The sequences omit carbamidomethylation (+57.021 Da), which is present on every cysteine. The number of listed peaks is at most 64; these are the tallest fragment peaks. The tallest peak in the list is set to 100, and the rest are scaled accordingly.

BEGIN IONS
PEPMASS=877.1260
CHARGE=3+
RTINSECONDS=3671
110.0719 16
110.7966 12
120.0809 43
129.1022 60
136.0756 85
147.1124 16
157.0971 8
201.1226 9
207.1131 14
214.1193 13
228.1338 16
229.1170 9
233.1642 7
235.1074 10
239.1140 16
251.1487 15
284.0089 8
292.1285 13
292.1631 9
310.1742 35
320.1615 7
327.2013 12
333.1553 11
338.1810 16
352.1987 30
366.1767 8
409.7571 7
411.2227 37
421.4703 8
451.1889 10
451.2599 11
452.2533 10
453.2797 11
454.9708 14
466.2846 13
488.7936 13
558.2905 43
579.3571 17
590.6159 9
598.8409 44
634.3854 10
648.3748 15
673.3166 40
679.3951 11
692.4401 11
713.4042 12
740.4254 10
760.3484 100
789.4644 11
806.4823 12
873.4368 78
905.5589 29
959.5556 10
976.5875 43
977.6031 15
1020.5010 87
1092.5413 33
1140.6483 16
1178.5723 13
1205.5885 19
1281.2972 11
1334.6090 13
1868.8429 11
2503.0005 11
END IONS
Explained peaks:
110.0719: H immonium
120.0809: F immonium
129.1022: y1-H2O
136.0756: Y immonium
147.1124: y1
157.0971: int(GV)
201.1226: int(VT)
207.1131: int(AY-CO)
214.1193: int(NV)
228.1338: int(LN)
229.1170: int(VE)
235.1074: int(AY)
239.1140: int(TH)
251.1487: int(HI)
292.1285: int(AYG)
292.1631: y2-H2O
310.1742: y2
320.1615: int(YGV)
327.2013: int(LNV)
333.1553: int(NAF)
338.1810: int(VTH)
352.1987: int(THI)
411.2227: y3
453.2797: b8 2+
488.7936: b9 2+
558.2905: y4
579.3571: b5
598.8409: b11 2+
648.3748: b12 2+
673.3166: y5
692.4401: b6
760.3484: y6
789.4644: b7-NH3
806.4823: b7
873.4368: y7
905.5589: b8
959.5556: b9-NH3
976.5875: b9
1020.5010: y8
1205.5885: y10
1334.6090: y11
Best hit: KVTHILNVAYGVENAFLSDFTYK
Chance of being right: 0.99
Modified residues: none
Precursor mass error: -1.0 ppm
Cleavages seen: 16 of 22
Organism: Homo sapiens
Observed mass: 2628.356 Da

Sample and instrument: The sample was sourced from Homo sapiens. The method of fragmentation was HCD.